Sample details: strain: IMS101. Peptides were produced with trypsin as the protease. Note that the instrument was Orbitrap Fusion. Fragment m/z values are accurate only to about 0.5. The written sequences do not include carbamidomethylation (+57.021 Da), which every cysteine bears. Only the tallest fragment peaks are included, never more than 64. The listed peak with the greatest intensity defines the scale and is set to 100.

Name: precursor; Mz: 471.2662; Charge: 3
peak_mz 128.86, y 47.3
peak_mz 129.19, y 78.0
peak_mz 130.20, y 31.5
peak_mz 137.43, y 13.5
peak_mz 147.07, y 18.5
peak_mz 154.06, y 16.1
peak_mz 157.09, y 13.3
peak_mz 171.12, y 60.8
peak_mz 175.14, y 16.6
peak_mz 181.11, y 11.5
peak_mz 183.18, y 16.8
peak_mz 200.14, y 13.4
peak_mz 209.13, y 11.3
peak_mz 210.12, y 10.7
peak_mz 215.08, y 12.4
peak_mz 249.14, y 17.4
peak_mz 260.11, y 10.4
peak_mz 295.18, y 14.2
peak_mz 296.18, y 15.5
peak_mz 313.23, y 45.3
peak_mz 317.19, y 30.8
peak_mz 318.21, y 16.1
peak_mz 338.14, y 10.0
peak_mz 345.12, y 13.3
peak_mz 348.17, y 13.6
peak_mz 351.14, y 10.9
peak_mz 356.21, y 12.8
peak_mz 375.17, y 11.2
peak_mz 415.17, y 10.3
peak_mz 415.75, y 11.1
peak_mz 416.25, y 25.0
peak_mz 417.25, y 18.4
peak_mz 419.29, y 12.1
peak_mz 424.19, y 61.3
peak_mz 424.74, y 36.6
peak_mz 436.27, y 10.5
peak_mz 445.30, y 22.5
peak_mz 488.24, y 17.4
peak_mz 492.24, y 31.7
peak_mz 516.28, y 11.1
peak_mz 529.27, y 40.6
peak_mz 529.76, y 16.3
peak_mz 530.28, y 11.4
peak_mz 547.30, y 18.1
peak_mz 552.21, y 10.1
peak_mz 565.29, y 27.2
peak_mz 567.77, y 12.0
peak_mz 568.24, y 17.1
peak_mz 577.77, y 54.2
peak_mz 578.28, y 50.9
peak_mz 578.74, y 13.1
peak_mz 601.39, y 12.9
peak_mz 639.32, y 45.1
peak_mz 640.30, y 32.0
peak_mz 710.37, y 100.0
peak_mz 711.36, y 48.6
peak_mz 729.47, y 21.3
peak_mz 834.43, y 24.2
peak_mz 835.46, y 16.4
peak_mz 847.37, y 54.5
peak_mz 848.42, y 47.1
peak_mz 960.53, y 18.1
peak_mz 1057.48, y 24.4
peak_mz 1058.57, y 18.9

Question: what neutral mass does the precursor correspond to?
1410.777 Da, the result of (m/z minus 1.00728) times 3.

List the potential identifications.
[Acetyl]-SKPPIHAFFLGR
Assignment confidence: 99%

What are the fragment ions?
y6 = 710.37, y7²⁺ = 424.19, y7 = 847.37, y10²⁺ = 577.77, y6 M+1 = 711.36, y5 = 639.32, y9²⁺ = 529.27, y4 = 492.24, b5 = 565.29, y9 = 1057.48, y9 M+1 = 1058.57, y8 = 960.53, b5-H2O = 547.30, y1 = 175.14, y3 = 345.12, y1-H2O = 157.09, y2-NH3 = 215.08, b3-NH3 = 338.14

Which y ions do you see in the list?
y1, y3, y4, y5, y6, y7, y8, y9 and y10.